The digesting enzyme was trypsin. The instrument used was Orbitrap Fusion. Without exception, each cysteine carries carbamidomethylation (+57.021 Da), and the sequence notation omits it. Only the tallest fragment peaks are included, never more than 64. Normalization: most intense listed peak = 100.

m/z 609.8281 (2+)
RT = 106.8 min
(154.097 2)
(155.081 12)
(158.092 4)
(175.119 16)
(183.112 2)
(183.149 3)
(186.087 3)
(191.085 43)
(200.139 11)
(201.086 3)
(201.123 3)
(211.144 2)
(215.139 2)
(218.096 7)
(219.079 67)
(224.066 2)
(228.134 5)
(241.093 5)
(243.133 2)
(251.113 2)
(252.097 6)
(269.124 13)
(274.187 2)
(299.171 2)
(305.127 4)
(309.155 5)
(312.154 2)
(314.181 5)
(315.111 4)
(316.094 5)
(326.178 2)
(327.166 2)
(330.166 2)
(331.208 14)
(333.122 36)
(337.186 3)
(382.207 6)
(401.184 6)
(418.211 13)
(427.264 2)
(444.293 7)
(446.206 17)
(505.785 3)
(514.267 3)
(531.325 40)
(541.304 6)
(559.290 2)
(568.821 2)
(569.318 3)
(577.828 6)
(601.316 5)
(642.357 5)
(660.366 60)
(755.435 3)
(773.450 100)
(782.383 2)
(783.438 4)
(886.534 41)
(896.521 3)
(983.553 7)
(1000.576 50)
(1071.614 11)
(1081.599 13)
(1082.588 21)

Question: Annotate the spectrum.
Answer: b2-CH4SO+ at 155.081; y1-NH3+ at 158.092; y1+ at 175.119; internal-SL-H2O at 183.112; internal-AN at 186.087; a2+ at 191.085; internal-NI-CO at 200.139; internal-SL at 201.123; internal-LE-CO at 215.139; b2+ at 219.079; internal-NI at 228.134; internal-LE at 243.133; b3-CH4SO+ at 269.124; y2+ at 274.187; internal-ANI at 299.171; a3+ at 305.127; internal-LES-H2O at 312.154; y3-NH3+ at 314.181; b3-H2O+ at 315.111; b3-NH3+ at 316.094; internal-LES at 330.166; y3+ at 331.208; b3+ at 333.122; b4-CH4SO+ at 382.207; a4+ at 418.211; y4-NH3+ at 427.264; y4+ at 444.293; b4+ at 446.206; y5+ at 531.325; b5+ at 559.290; p-CH4SO++ at 577.828; p-NH3++ at 601.316; y6-H2O+ at 642.357; y6+ at 660.366; y7-H2O+ at 755.435; y7+ at 773.450; y8+ at 886.534; y9-NH3+ at 983.553; y9+ at 1000.576; y10+ at 1071.614

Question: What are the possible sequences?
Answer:
1. M[+15.9949]ANILESLGVR (confident, 99%)

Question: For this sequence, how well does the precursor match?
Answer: Calculated m/z: 609.8292; error: -1.8 ppm.

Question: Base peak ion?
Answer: The identity of the m/z 773.450 peak is y7+: the last 7 residues (LESLGVR), charge 1+.

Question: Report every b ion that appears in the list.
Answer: b2, b3, b4 and b5.